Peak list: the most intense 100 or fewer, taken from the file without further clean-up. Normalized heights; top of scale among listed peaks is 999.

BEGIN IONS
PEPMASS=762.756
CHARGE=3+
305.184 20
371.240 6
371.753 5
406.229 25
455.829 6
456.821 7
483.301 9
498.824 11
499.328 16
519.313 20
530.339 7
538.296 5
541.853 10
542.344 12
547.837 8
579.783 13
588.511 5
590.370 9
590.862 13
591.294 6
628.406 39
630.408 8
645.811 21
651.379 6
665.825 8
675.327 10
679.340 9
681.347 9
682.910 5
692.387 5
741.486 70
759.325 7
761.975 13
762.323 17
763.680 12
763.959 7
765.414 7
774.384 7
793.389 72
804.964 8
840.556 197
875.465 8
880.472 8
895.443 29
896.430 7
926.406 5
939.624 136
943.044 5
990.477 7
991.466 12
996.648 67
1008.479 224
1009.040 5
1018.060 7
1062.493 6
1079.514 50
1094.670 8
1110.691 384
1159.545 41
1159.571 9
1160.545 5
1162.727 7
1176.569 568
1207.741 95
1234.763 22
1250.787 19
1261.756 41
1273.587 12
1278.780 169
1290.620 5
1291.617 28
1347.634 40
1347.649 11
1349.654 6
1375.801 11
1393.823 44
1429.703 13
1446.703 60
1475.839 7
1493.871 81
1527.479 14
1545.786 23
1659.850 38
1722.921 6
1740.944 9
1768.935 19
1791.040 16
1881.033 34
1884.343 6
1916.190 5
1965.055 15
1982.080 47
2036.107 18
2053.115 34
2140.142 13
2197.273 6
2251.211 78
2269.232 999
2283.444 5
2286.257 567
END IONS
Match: KSVK(hib)VIVVGNPANTNC(cam)LTASK
Assignment confidence: fairly confident
Close rivals: K(hib)SVKVIVVGNPANTNC(cam)LTASK - doubtful
Positional isomers that this scan does not fully resolve.
Elemental formula: C98H172N28O32S
Calculated monoisotopic mass: 2285.2413 Da
Share of listed intensity explained: 65%
Bond coverage: 15 of 20
Species: Mus musculus
Precursor neutral mass: 2285.246 Da
Peak assignments (best match): 305.18 = y3; 406.23 = y4; 498.82 = b9 2+; 519.31 = y5; 579.78 = y11-H2O 2+; 628.41 = b5; 645.81 = y12 2+; 679.34 = y6; 741.49 = b6; 793.39 = y7; 840.56 = b7; 875.47 = b16-H2O 2+; 939.62 = b8; 990.48 = y9-H2O; 996.65 = b9; 1008.48 = y9; 1018.06 = b19-H2O 2+; 1062.49 = y10-NH3; 1079.51 = y10; 1110.69 = b10; 1159.55 = y11-NH3; 1160.55 = y11-NH3 isotope; 1176.57 = y11; 1207.74 = b11; 1250.79 = a12; 1261.76 = b12-NH3; 1273.59 = y12-NH3; 1278.78 = b12; 1290.62 = y12; 1347.63 = y13; 1375.80 = b13-NH3; 1446.70 = y14; 1493.87 = b14; 1881.03 = b17; 1965.06 = b18-NH3; 1982.08 = b18; 2053.12 = b19; 2140.14 = b20; 2286.26 = precursor

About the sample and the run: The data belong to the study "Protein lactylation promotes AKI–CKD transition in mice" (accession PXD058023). The sample was obtained from Mus musculus. Sample conditions: material: kidney. Proteolysis: trypsin. Data were collected on timsTOF Pro. Fragments with a clear isotope pattern were recalculated as singly charged ions.